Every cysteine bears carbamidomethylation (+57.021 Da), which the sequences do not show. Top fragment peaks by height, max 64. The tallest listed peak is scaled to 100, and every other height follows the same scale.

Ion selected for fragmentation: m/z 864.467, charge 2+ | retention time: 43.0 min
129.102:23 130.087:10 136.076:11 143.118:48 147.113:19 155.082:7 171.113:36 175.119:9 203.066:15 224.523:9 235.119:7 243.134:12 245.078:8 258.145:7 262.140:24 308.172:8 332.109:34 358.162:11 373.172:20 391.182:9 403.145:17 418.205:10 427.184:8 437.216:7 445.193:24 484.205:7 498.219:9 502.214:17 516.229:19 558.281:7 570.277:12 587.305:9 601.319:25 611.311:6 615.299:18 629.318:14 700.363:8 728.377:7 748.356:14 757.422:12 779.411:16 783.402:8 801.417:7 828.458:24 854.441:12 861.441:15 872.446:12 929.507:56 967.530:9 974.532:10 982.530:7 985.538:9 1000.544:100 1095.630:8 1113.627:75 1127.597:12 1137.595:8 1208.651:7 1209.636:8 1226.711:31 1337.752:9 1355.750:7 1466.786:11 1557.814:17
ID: AVSDELLATARPIEDK
Match confidence: almost certain
Elemental formula: C74H126N20O27
Calculated mass: 1726.9101 Da
Bond coverage: 13 of 15
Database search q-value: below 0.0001
Neutral mass: 1726.919 Da
Order taken from the database: A1-V2, P12-I13
Fragment assignments: y1-H2O = 129.102; y1-NH3 = 130.087; a2 = 143.118; y1 = 147.113; b2 = 171.113; int. SD = 203.066; int. EL = 243.134; int. DE = 245.078; b3 = 258.145; y2 = 262.140; int. SDE = 332.109; int. DEL = 358.162; b4 = 373.172; y3 = 391.182; int. SDEL = 445.193; b5-H2O = 484.205; b5 = 502.214; a6 = 587.305; y5 = 601.319; b6 = 615.299; b7 = 728.377; y6 = 757.422; y14²⁺ = 779.411; y7 = 828.458; y8 = 929.507; y9-H2O = 982.530; y9 = 1000.544; y10 = 1113.627; b11 = 1127.597; y11 = 1226.711; b13 = 1337.752; y12 = 1355.750; b14 = 1466.786; y14 = 1557.814

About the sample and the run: Biological source: Streptomyces peucetius subsp. caesius. Digest: trypsin. Fragmentation by HCD; spectra measured on Q Exactive HF.